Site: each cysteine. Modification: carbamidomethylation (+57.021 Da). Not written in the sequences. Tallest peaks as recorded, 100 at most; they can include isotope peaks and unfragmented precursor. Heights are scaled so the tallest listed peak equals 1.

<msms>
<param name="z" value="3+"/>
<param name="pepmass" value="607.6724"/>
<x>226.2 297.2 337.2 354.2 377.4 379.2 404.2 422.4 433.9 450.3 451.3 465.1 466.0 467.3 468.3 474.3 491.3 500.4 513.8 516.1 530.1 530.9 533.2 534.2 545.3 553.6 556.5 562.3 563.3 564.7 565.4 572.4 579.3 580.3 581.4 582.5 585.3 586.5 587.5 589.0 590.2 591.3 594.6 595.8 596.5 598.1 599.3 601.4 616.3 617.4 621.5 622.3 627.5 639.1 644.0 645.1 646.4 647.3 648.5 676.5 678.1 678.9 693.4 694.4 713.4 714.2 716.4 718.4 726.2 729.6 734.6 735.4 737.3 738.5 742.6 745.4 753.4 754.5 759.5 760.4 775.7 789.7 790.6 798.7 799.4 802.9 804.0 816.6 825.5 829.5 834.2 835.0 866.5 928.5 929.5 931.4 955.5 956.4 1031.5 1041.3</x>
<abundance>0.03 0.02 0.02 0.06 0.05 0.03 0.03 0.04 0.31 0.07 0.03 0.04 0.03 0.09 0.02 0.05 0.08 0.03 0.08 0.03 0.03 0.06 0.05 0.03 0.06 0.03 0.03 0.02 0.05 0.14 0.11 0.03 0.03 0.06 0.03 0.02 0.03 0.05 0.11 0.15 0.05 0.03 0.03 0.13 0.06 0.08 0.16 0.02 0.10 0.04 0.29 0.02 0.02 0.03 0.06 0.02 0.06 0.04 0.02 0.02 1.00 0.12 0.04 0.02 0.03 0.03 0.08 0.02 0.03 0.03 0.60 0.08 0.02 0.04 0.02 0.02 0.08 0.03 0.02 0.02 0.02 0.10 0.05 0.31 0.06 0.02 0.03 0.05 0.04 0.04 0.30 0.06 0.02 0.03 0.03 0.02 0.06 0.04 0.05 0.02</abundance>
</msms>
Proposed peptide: GPAQIIIFDIHALQER 99%
PTMs: none; Molecular formula: C83H133N23O23; Error: +0.5 ppm; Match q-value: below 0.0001; Taxon: Magallana gigas; Observed mass: 1819.995 Da
Peaks accounted for: y4 = 545.3 | y5 = 616.3 | y6 = 753.4 | y7 = 866.5 | y7^2 = 433.9 | y9^2 = 564.7 | y10^2 = 621.5 | y11^2 = 678.1 | y12^2 = 734.6 | y13^2 = 798.7 | y14^2 = 834.2 | y15^3 = 589.0 | b3 = 226.2 | b4 = 354.2 | b5 = 467.3 | b6 = 580.3 | b7 = 693.4 | b9 = 955.5 | y5-NH3 = 599.3 | y13-H2O^2 = 789.7 | b5 isotope = 468.3 | b6 isotope = 581.4 | y5 isotope = 617.4 | b7 isotope = 694.4 | y6 isotope = 754.5 | b9 isotope = 956.4

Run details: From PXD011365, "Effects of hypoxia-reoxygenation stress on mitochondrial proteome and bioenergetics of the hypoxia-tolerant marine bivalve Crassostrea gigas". Sample from Magallana gigas. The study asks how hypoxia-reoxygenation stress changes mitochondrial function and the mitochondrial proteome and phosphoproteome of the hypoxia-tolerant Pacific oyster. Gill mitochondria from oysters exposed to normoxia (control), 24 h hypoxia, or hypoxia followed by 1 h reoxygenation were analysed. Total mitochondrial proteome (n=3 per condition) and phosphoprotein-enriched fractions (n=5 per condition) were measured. Sample conditions: material: gill mitochondria; extract: phosphoprotein-enriched mitochondrial proteins. Proteins were subjected to digestion with trypsin. Low-resolution MS/MS; allow 0.5 m/z on fragment masses.